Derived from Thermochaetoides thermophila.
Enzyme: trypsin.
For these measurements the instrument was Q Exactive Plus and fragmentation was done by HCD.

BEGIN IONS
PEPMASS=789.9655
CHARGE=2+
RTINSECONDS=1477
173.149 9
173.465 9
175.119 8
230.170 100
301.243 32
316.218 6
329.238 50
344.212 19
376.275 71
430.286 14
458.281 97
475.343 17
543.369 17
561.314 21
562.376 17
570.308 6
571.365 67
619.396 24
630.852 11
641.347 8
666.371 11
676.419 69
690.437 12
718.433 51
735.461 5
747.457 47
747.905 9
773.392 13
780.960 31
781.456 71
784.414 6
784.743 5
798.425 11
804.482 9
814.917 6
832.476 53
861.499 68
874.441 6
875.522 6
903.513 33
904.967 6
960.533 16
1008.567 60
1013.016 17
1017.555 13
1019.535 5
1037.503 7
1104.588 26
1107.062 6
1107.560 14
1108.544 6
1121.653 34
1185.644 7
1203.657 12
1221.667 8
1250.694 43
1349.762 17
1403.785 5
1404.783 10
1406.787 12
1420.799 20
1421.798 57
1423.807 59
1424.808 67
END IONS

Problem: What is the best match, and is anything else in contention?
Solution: [TMT6plex]-VELFNAGGSVK[TMT6plex] - secure, 99%

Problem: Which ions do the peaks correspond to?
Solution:
230.17 whole tag
458.28 b2
376.28 y1
781.46 precursor-NH3++
676.42 y5
861.50 y7
571.37 b3
1008.57 y8
832.48 b5
718.43 b4
329.24 b1
747.46 y6
1250.69 y10
1121.65 y9
903.51 b6
301.24 a1
780.96 precursor-H2O++
1104.59 b9
619.40 y4
543.37 a3
475.34 y2
562.38 y3
960.53 b7
430.29 a2
1017.56 b8
1203.66 b10
690.44 a4
804.48 a5
1185.64 b10-H2O
875.52 a6

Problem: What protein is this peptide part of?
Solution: Cystathionine beta-synthase (CTHT_0022050, G0S402, Chaetomium thermophilum), residues 54 to 64.

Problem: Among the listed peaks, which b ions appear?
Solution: b1, b2, b3, b4, b5, b6, b7, b8, b9 and b10.